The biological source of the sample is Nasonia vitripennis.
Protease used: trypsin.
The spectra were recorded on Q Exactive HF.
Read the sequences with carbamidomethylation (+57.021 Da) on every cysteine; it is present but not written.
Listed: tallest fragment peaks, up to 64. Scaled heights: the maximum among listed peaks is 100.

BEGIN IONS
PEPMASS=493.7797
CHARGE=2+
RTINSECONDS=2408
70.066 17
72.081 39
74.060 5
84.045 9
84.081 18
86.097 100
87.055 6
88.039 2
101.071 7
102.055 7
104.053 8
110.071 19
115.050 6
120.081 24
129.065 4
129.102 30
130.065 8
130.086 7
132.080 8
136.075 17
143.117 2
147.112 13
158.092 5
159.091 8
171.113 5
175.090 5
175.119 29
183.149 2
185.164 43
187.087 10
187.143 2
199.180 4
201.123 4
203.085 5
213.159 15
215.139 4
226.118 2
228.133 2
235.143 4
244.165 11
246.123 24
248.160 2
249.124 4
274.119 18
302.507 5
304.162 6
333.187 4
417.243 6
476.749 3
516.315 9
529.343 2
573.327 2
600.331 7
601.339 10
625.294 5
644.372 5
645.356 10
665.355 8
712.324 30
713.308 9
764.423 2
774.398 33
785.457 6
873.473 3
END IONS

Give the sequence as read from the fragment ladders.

The 2+ precursor ion, m/z 493.7797, has neutral mass 985.545 Da.

We read the y series from the C-terminus, starting from water plus a proton (19.018):
y1 175.119: +156.101 = R
y2 304.162: +129.043 = E
y3 417.243: +113.081 = L/I
y4 516.315: +99.072 = V
y5 645.356: +129.041 = E
y6 774.398: +129.042 = E
y7 873.473: +99.075 = V
The last y ion falls 113.08 short of MH+, which corresponds to L/I

The matched peptide reads LVEEVIER and has a calculated mass of 985.544 Da. The masses do not tell L from I, so that choice is not read from the ladders.

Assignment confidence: high, 99%
Annotation: y1 at 175.119, y2 at 304.162, y3 at 417.243, y4 at 516.315, y5 at 645.356, y6 at 774.398, y7 at 873.473, b2 at 213.159, y1-NH3 at 158.092, a2 at 185.164, Imm-V at 72.081, Imm-E-H2O at 84.045, Imm-L/I at 86.097, Imm-E at 102.055